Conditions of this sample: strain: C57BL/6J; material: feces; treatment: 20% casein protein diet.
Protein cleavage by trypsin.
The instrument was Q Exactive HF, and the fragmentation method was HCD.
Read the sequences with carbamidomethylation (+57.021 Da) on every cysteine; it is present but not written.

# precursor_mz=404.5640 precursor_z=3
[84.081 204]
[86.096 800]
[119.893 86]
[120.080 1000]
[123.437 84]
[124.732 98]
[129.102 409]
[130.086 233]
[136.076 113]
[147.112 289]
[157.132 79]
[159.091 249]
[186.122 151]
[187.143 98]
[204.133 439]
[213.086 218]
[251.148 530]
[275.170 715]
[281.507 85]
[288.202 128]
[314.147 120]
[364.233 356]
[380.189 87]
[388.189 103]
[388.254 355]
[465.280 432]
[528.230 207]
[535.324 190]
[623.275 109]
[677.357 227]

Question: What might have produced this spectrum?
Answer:
  IHLTPDFLAGK [confident, 99%]

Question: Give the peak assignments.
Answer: 120.080: F immonium, 86.096: L/I immonium, 275.170: y3+, 251.148: b2+, 204.133: y2+, 465.280: b4+, 129.102: y1-H2O+, 364.233: b3+, 388.254: y4+, 147.112: y1+, 130.086: y1-NH3+, 677.357: b6+, 213.086: internal-PD, 84.081: K-NH3 immonium, 535.324: y5+, 186.122: y2-H2O+

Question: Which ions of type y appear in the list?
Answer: y1, y2, y3, y4 and y5.

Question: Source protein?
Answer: Calcium-activated chloride channel regulator 1 (Clca1, Q9D7Z6, Mus musculus), residues 132 to 142.

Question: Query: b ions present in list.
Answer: b2, b3, b4 and b6.